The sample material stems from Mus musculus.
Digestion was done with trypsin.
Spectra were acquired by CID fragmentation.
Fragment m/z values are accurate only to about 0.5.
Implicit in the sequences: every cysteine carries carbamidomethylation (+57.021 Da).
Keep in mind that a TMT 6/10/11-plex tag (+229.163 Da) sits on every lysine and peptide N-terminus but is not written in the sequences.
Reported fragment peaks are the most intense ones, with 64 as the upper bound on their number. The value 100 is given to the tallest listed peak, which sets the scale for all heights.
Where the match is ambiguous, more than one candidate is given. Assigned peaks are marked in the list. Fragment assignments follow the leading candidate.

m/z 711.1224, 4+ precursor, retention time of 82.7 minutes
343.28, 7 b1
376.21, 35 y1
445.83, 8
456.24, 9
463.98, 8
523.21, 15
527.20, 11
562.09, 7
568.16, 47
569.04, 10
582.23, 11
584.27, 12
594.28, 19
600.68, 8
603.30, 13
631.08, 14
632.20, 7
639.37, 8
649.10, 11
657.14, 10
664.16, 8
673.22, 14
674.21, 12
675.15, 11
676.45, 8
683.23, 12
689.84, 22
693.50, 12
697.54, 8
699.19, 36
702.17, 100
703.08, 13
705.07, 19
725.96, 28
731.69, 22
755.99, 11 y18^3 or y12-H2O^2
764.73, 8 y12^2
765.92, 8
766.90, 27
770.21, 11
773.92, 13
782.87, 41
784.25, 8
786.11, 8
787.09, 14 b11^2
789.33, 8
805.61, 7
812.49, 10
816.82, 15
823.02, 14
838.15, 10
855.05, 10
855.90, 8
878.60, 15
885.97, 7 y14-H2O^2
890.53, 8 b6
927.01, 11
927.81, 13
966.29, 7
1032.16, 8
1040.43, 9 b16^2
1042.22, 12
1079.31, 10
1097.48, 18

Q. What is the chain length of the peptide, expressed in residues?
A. A total of 21 residues.

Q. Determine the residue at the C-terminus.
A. K = lysine.

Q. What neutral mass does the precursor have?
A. Applying (m/z − 1.00728) × 4 yields 2840.460 Da.

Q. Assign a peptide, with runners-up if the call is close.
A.
1. LFSQQGYFLQMHPDGTIDGTK | 99%

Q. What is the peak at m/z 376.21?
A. At m/z 376.21 the ion is y1, which denotes the last residue (K), charge 1+.

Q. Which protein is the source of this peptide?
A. Fibroblast growth factor 12 (Fgf12, P61329), residues 77 to 97.

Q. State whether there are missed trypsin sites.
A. None present.